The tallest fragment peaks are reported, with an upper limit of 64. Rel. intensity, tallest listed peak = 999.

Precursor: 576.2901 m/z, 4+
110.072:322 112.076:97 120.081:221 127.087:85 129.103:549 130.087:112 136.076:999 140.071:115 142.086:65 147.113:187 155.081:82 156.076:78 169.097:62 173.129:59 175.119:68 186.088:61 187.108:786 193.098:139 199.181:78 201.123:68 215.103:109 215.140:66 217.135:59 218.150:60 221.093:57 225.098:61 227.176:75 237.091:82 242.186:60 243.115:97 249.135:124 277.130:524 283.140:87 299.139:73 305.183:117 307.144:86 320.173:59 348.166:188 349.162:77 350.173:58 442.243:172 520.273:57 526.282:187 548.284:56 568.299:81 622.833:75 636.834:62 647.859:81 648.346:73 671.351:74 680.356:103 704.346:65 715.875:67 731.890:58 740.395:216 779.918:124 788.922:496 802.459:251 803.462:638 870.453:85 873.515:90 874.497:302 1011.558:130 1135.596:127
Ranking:
1. DVQGYYPGQLARLHFDHSAK	99%
PTMs: none; Calculated mass: 2301.1291 Da; Explained intensity: 56%; Backbone bonds with an ion: 10 of 19; Order not shown by the fragments: D1-V2, Q3-Y5, G8-Q9, L10-H14, F15-D16
Peak assignments: 136.076 (immonium Y), 187.108 (a2), 129.103 (y1-H2O), 788.922 (y14²⁺), 110.072 (immonium H), 120.081 (immonium F), 740.395 (y13²⁺), 526.282 (y14³⁺), 147.113 (y1), 442.243 (y4), 193.098 (int(GY-CO)), 779.918 (y14-H2O²⁺), 305.183 (y3), 130.087 (y1-NH3), 215.103 (b2), 283.140 (int(PGQ)), 127.087 (int(PG-CO)), 870.453 (y15²⁺), 155.081 (int(PG)), 647.859 (y11²⁺), 201.123 (y2-NH3), 704.346 (y6), 225.098 (int(HS)), 186.088 (int(QG)), 218.150 (y2), 731.890 (y13-NH3²⁺), 221.093 (int(GY))

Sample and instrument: Recorded for this sample: run type: standard. Peptides were fragmented with HCD. Source: synthetic peptides.